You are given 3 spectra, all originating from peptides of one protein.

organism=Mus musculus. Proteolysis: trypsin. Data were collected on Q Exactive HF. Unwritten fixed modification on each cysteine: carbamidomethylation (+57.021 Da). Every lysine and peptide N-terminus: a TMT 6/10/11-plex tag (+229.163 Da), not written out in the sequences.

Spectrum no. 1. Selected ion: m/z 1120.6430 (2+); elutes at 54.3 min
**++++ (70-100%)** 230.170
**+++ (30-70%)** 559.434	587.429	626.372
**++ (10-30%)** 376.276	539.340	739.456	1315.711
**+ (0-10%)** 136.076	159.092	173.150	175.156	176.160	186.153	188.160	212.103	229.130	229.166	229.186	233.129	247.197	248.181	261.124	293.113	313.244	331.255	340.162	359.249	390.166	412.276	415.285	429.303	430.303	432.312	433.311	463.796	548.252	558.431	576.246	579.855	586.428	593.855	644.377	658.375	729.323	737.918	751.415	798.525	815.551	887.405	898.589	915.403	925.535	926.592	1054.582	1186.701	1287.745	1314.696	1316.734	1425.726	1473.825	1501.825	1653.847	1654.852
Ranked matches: {"KPNQPYEWISYK": "99%"}
Peak annotations: 376.276 -> y1 | 539.340 -> y2 | 626.372 -> y3 | 739.456 -> y4 | 925.535 -> y5 | 1054.582 -> y6 | 1314.696 -> y8 | 1653.847 -> y11 | 587.429 -> b1 | 798.525 -> b3 | 926.592 -> b4 | 1186.701 -> b6 | 593.855 -> b6++ | 658.375 -> b7++ | 1501.825 -> b8 | 751.415 -> b8++ | 359.249 -> y1-NH3 | 1425.726 -> y9-NH3 | 559.434 -> a1 | 898.589 -> a4 | 1473.825 -> a8 | 212.103 -> int(PN) | 233.129 -> int(PY-CO) | 261.124 -> int(PY) | 293.113 -> int(YE) | 340.162 -> int(PNQ) | 390.166 -> int(PYE) | 576.246 -> int(PYEW) | 729.323 -> int(PNQPYE) | 136.076 -> Imm-Y | 159.092 -> Imm-W | 230.170 -> cleaved tag | 1654.852 -> y11 M+1

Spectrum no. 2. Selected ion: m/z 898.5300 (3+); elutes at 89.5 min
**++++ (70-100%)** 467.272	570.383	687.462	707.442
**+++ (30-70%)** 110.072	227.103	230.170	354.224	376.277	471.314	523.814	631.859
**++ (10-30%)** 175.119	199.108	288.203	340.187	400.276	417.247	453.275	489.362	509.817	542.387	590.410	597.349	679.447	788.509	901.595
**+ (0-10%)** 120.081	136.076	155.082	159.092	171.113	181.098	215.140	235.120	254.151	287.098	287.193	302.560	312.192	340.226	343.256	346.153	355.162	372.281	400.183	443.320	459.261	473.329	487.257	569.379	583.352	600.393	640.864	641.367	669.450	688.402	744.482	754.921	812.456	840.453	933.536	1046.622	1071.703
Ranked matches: {"GIAVHPELFSIDNGLLTPTLK": "99%"}
Peak annotations: 376.277 -> y1 | 489.362 -> y2 | 590.410 -> y3 | 687.462 -> y4 | 788.509 -> y5 | 901.595 -> y6 | 1071.703 -> y8 | 287.193 -> b1 | 400.276 -> b2 | 471.314 -> b3 | 570.383 -> b4 | 707.442 -> b5 | 354.224 -> b5++ | 933.536 -> b7 | 467.272 -> b7++ | 1046.622 -> b8 | 523.814 -> b8++ | 597.349 -> b9++ | 640.864 -> b10++ | 754.921 -> b12++ | 840.453 -> b14++ | 669.450 -> y4-H2O | 631.859 -> b10-H2O++ | 688.402 -> b11-H2O++ | 372.281 -> a2 | 443.320 -> a3 | 542.387 -> a4 | 679.447 -> a5 | 171.113 -> int(AV) | 181.098 -> int(TP-H2O) | 199.108 -> int(TP) | 215.140 -> int(LT) | 227.103 -> int(PE) | 235.120 -> int(HP) | 287.098 -> int(DNG) | 312.192 -> int(LTP) | 340.187 -> int(PEL) | 400.183 -> int(IDNG) | 487.257 -> int(PELF) | 110.072 -> Imm-H | 120.081 -> Imm-F | 230.170 -> cleaved tag | 641.367 -> b10++ M+1

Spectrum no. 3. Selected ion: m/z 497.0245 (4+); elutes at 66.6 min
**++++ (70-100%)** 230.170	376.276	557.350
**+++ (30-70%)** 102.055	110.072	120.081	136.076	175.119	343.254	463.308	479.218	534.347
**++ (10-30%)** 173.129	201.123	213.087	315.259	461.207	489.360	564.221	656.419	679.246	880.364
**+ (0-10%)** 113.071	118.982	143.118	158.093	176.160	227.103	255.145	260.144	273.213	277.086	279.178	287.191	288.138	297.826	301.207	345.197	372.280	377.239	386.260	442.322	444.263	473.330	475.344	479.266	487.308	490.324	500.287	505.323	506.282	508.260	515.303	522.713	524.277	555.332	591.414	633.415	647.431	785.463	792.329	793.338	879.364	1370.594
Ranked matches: {"LVDVEEM(+15.99)NYLASK": "99%"}
Peak annotations: 376.276 -> y1 | 463.308 -> y2 | 534.347 -> y3 | 647.431 -> y4 | 343.254 -> b1 | 442.322 -> b2 | 557.350 -> b3 | 656.419 -> b4 | 785.463 -> b5 | 315.259 -> a1 | 102.055 -> Imm-E | 136.076 -> Imm-Y | 230.170 -> cleaved tag

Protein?
Long-chain-fatty-acid--CoA ligase 1 (Acsl1, P41216).

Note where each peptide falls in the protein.
KPNQPYEWISYK (114-125), LVDVEEMNYLASK (492-504), GIAVHPELFSIDNGLLTPTLK (656-676).

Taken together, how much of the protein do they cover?
Of the 699 residues in the protein, the peptides cover 46, or 7%.